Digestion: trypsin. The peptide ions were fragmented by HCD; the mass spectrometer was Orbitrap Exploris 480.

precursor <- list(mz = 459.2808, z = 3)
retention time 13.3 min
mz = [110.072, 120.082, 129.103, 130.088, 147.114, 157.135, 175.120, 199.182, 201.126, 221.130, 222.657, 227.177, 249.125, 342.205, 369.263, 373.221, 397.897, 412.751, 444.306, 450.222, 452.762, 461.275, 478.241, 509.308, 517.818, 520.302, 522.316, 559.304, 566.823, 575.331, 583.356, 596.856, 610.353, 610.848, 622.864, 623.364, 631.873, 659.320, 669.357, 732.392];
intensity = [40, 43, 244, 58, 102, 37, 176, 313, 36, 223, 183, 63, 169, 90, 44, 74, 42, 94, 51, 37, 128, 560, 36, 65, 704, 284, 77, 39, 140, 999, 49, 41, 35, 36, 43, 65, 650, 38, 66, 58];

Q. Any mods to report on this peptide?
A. No, none.

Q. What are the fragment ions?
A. y(1) (175.120); y(3) (444.306); y(3)++ (222.657); y(6)++ (412.751); y(7)++ (461.275); y(8)++ (517.818); y(9)++ (575.331); y(10)++ (631.873); b(2) (227.177); b(3) (342.205); y(7)-NH3++ (452.762); y(8)-NH3++ (509.308); y(9)-NH3++ (566.823); y(10)-H2O++ (622.864); y(10)-NH3++ (623.364); a(2) (199.182); int(PHKD) (478.241); immonium H (110.072)

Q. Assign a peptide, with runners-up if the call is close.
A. ILDLPHKDLRR
Confidence in the match: high
Other possibilities: none in contention

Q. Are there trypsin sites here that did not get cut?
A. The chain stayed uncut after K7 and R10, which makes 2.